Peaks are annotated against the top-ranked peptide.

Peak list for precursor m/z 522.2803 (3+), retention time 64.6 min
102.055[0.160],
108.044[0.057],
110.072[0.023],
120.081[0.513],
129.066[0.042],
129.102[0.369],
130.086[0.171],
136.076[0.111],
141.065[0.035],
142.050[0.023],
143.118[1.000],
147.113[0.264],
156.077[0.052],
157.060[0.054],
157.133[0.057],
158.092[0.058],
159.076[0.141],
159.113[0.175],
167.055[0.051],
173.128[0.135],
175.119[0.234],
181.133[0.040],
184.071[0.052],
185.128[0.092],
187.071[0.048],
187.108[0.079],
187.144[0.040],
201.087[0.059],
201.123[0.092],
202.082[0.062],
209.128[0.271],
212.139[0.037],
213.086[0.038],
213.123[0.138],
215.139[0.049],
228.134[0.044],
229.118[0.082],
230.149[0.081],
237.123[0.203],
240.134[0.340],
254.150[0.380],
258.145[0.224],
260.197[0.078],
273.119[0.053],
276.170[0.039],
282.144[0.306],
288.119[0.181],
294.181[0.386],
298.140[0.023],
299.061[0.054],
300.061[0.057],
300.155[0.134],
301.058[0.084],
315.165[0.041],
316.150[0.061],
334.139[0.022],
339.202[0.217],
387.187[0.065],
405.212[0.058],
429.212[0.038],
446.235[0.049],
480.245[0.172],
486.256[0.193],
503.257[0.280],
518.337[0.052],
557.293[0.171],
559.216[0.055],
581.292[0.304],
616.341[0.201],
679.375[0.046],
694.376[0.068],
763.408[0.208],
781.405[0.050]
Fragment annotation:
m/z 102.055: immonium E
m/z 120.081: immonium F
m/z 129.102: y1-H2O
m/z 130.086: y1-NH3
m/z 141.065: int(TG-H2O)
m/z 143.118: a1
m/z 147.113: y1
m/z 157.133: int(AL-CO)
m/z 159.076: int(TG)
m/z 159.113: int(SV-CO)
m/z 173.128: int(SL-CO)
m/z 184.071: int(NS-H2O)
m/z 185.128: int(AL)
m/z 187.071: int(GE)
m/z 187.108: int(SV)
m/z 187.144: int(LT-CO)
m/z 201.087: int(EA)
m/z 201.123: int(SL)
m/z 202.082: int(NS)
m/z 215.139: int(LT)
m/z 228.134: int(LN)
m/z 229.118: int(VE)
m/z 230.149: a2
m/z 240.134: b2-H2O
m/z 258.145: b2
m/z 276.170: y2-H2O
m/z 282.144: y5-H2O²⁺
m/z 288.119: int(TGE)
m/z 294.181: y2
m/z 298.140: int(SVE-H2O)
m/z 300.155: int(VEA)
m/z 315.165: int(LNS)
m/z 316.150: int(SVE)
m/z 334.139: int(GEF)
m/z 339.202: b3-H2O
m/z 387.187: int(SVEA)
m/z 405.212: y3-H2O
m/z 480.245: y4
m/z 486.256: b4
m/z 557.293: b5
m/z 581.292: y5
m/z 694.376: y6
m/z 781.405: y7
Best candidate: [Carbamidomethyl]-LSVEALNSLTGEFK
Estimated probability: 0.75
Close rivals: none of these (confidence 0.25)
Precursor neutral mass: 1563.819 Da

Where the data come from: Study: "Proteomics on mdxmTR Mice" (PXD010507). organism=Mus musculus. Protein digestion was performed with trypsin. Recorded on Q Exactive.